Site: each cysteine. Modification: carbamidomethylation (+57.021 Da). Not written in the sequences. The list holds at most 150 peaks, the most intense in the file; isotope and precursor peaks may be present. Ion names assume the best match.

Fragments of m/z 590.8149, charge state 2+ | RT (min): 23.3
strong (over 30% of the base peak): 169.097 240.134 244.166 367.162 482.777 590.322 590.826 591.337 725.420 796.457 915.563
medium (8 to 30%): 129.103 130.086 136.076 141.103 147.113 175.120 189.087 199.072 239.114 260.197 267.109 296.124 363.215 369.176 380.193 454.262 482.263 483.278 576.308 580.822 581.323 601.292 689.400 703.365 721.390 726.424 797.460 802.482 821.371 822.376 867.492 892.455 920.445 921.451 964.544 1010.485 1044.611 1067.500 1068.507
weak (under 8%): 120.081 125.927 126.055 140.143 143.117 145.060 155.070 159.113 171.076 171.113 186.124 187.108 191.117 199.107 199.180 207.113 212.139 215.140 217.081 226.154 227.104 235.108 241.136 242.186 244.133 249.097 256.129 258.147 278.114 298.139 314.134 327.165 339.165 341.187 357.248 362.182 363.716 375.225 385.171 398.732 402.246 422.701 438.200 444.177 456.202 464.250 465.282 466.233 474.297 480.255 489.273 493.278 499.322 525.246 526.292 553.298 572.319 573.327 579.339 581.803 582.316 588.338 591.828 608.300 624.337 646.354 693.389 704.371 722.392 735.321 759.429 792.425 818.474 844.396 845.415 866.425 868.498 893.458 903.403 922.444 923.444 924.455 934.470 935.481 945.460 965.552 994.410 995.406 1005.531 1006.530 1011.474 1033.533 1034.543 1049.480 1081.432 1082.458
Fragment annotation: {"129.103": "y1-H2O", "130.086": "y1-NH3", "147.113": "y1", "189.087": "a2", "199.072": "b2-H2O", "217.081": "b2", "226.154": "y2-H2O", "240.134": "int(PAA)", "241.136": "int(PAA) M+1", "244.166": "y2", "256.129": "int(SPA)", "296.124": "b3-H2O", "298.139": "int(APE)", "314.134": "b3", "327.165": "int(SPAA)", "357.248": "y3", "363.215": "y7^2", "363.716": "y7^2 M+1", "367.162": "b4-H2O", "369.176": "int(AAPE)", "385.171": "b4", "398.732": "y8^2", "438.200": "b5-H2O", "456.202": "b5", "482.263": "int(PEAAL)", "482.777": "y10^2", "483.278": "y10^2 M+1", "499.322": "y5", "526.292": "y11^2", "581.803": "p-H2O^2", "725.420": "y7", "726.424": "y7 M+1", "735.321": "b8-H2O", "796.457": "y8", "797.460": "y8 M+1", "867.492": "y9", "868.498": "y9 M+1", "964.544": "y10", "965.552": "y10 M+1"}
Candidate: ESPAAPEAALPK
Probability correct: 99%
Share of listed intensity explained: 41%
From protein: Cyclic GMP-AMP synthase (CGAS, Q8N884)
Residues: 36-47
Termini: one end was not made by the enzyme
Residues the ladder does not order: P6-E7

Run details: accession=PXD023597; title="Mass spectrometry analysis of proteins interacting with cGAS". Source organism: Homo sapiens. The proteins had been digested by trypsin. These are HCD spectra acquired on LTQ Orbitrap Elite.